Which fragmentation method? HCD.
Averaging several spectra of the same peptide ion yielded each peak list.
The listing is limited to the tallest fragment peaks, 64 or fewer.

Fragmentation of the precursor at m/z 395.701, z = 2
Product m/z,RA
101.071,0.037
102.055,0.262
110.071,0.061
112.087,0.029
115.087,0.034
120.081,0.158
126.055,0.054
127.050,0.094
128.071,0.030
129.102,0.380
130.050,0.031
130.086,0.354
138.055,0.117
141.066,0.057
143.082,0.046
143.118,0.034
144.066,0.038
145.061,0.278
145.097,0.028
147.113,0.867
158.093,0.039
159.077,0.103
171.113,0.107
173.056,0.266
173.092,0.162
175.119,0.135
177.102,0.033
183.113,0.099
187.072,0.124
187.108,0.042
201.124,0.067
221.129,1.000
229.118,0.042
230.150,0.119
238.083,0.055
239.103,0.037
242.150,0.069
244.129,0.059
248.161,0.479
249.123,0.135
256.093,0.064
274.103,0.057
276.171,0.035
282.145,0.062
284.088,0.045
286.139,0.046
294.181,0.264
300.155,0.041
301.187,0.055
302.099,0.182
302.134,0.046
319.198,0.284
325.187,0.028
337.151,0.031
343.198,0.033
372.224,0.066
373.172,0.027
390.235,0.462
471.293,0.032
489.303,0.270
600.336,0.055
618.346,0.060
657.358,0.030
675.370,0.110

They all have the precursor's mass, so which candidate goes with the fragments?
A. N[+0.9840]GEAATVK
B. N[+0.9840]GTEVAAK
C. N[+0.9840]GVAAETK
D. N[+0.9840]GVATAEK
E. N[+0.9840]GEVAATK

E. Matched b and y ion counts: 6 for A, 5 for B, 5 for C, 4 for D and 9 for E.

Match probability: 99%
Assigned peaks:
ion	m/z
imm E	102.06
int(AA-CO)	115.09
y1-H2O	129.10
y1-NH3	130.09
int(AA)	143.08
int(VA-CO)	143.12
a2	145.06
int(AT-CO)	145.10
y1	147.11
int(GE-CO)	159.08
int(VA)	171.11
b2	173.06
int(AT)	173.09
int(GE)	187.07
y4-NH3++	187.11
int(EV-CO)	201.12
int(EV)	229.12
y2-H2O	230.15
int(VAA)	242.15
int(AAT)	244.13
y2	248.16
a3	274.10
int(EVA-H2O)	282.15
b3-H2O	284.09
int(GEV)	286.14
int(EVA)	300.16
y3-H2O	301.19
b3	302.10
y3	319.20
int(VAAT)	343.20
y4-H2O	372.22
y4	390.24
y5-H2O	471.29
y5	489.30
y6-H2O	600.34
y6	618.35
y7-H2O	657.36
y7	675.37